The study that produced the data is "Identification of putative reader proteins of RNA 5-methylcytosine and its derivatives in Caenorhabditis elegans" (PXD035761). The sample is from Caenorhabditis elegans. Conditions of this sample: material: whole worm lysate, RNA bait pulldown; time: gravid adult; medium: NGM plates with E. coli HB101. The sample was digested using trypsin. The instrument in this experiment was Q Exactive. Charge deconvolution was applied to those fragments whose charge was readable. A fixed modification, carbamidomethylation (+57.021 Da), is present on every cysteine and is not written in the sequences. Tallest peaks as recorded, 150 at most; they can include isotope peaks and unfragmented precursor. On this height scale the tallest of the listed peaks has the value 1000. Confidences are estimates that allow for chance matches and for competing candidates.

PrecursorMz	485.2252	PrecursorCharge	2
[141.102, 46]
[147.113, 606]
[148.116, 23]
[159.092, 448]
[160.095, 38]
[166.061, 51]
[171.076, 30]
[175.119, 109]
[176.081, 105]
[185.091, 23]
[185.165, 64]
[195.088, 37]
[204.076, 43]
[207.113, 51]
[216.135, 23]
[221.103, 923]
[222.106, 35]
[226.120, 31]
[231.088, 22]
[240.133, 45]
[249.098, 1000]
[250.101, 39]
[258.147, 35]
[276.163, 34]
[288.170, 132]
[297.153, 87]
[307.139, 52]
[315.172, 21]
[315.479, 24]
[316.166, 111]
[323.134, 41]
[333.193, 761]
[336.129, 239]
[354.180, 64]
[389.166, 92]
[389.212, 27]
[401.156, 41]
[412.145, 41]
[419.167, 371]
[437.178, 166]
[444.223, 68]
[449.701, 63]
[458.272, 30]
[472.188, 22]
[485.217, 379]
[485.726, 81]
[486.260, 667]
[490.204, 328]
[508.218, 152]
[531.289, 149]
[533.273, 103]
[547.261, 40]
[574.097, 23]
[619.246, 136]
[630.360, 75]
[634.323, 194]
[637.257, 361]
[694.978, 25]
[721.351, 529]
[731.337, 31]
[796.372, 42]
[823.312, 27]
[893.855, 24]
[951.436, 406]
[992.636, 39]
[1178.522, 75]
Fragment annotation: [(147.113, "y1"), (148.116, "y1 isotope"), (159.092, "immonium W"), (160.095, "immonium W isotope"), (221.103, "a2"), (222.106, "a2 isotope"), (231.088, "b2-H2O"), (249.098, "b2"), (250.101, "b2 isotope"), (316.166, "y2-NH3"), (333.193, "y2"), (336.129, "b3"), (389.166, "internal STAE"), (419.167, "b4-H2O"), (437.178, "b4"), (444.223, "y3-H2O"), (490.204, "b5-H2O"), (508.218, "b5"), (533.273, "y4"), (619.246, "b6-H2O"), (634.323, "y5"), (637.257, "b6"), (721.351, "y6")]
Suggested sequence: [Gln->pyro-Glu]-QHSTAEWK 99%
Matched intensity: 66%; Protein: Probable mitochondrial pyruvate carrier 1 (mpc-1, Q21828); Location: 14-21; Protein's organism: Caenorhabditis elegans; Measured neutral mass: 968.436 Da; Stretches of unproven order: Q1-H2